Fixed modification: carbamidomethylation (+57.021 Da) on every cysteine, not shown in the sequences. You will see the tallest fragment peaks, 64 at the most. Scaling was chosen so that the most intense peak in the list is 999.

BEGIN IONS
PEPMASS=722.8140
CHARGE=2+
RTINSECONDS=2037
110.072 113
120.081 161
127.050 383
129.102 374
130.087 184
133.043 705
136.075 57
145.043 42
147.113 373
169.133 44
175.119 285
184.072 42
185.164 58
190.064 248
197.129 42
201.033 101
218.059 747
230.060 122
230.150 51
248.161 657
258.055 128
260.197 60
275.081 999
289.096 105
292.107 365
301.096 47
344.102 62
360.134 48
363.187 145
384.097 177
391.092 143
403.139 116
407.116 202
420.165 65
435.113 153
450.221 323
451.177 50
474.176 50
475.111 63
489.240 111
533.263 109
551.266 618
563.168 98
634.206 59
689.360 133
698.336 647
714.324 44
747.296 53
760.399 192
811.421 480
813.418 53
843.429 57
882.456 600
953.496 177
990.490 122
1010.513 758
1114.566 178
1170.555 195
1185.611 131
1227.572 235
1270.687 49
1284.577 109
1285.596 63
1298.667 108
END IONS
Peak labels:
147.113 → y1
248.161 → y2
363.187 → y3
450.221 → y4
551.266 → y5
698.336 → y6
811.421 → y7
882.456 → y8
953.496 → y9
1010.513 → y10
1170.555 → y11
1227.572 → y12
1284.577 → y13
218.059 → b2
275.081 → b3
435.113 → b4
563.168 → b6
634.206 → b7
747.296 → b8
129.102 → y1-H2O
130.087 → y1-NH3
230.150 → y2-H2O
533.263 → y5-H2O
133.043 → a1
190.064 → a2
407.116 → a4
289.096 → int(CGA)
360.134 → int(CGAA)
120.081 → imm F
Potential peptides: {"CGGCGAALFTSDTK": "confident, 99%"}
Monoisotopic mass: 1443.6123 Da; Precursor error: +0.8 ppm; Bond coverage: 13 of 13; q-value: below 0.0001; From protein: Peptide methionine sulfoxide reductase MsrB (msrB, Q0RJ96); Species: Frankia alni

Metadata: The biological source of the sample is Frankia alni ACN14a. Recorded for this sample: strain: ACN14a. Enzyme: trypsin. The mass spectrometer used for acquisition was Q Exactive.